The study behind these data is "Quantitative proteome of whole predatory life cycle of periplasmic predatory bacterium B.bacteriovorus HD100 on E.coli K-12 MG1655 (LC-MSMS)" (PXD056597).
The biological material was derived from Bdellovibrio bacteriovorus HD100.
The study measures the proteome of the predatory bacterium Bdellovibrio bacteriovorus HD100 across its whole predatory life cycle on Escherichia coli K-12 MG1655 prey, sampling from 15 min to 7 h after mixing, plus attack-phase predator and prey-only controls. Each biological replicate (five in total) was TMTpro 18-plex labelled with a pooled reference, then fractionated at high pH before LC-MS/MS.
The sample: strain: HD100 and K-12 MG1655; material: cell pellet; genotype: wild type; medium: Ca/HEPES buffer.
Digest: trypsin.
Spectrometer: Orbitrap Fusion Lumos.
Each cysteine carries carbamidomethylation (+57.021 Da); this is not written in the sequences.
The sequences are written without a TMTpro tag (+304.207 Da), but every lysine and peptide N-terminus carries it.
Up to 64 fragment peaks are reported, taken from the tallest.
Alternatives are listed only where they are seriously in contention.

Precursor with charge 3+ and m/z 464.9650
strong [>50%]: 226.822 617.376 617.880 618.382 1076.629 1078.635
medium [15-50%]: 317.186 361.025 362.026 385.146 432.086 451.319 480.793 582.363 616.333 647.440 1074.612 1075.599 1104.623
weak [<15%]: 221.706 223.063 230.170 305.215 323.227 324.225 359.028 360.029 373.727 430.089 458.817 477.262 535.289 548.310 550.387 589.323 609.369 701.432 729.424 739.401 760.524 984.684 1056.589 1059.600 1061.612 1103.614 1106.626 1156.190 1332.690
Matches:
- GDRIPVK (confident)
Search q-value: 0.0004
Precursor neutral mass: 1391.873 Da
Fragment matches:
y1 +K 451.319
y2 +V 550.387
y3 +P 647.440
y3++ 324.225
y4 +I 760.524
y5++ +R 458.817
b2 +GD 477.262
b3++ +R 317.186
b4++ +I 373.727
b3-NH3 616.333
b4-NH3 729.424
tag ion 305.215